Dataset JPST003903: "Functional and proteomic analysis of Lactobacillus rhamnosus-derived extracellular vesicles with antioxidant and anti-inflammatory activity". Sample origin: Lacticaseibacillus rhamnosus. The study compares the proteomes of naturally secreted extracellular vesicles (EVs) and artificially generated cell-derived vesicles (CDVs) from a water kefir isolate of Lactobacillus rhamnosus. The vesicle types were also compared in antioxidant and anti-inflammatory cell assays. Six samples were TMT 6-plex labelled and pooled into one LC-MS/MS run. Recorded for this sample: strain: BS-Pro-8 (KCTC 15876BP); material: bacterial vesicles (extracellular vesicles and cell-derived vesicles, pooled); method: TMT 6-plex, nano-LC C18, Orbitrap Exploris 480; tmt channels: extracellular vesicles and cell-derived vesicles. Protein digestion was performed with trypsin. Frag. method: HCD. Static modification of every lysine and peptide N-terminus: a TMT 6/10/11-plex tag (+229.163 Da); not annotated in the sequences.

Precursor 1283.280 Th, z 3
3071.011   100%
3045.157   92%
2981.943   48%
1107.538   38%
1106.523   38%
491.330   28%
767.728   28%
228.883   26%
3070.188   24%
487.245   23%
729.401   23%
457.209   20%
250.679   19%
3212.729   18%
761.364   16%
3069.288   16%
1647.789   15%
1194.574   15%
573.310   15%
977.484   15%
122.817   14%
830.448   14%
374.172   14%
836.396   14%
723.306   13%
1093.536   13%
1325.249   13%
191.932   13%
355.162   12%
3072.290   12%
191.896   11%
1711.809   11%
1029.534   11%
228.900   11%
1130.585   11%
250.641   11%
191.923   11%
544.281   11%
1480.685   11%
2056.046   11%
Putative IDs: {"DIDGVTM(+15.99)EPFETVQIDTPEQYTGTVIDAM(+15.99)SQR": "90%"}
PTMs: oxidation on M7 and oxidation on M29 | Formula: C161[13C]4H260N39[15N]O61S2 | Intensity explained: 22% | Neutral mass: 3846.818 Da
Interpreted peaks:
b3: 573.310
y6: 723.306
b5: 729.401
b6: 830.448
y7: 836.396
b7: 977.484
y10-CH4SO: 1029.534
y10: 1093.536
b8: 1106.523
y11-CH4SO: 1130.585
y11: 1194.574
y15: 1711.809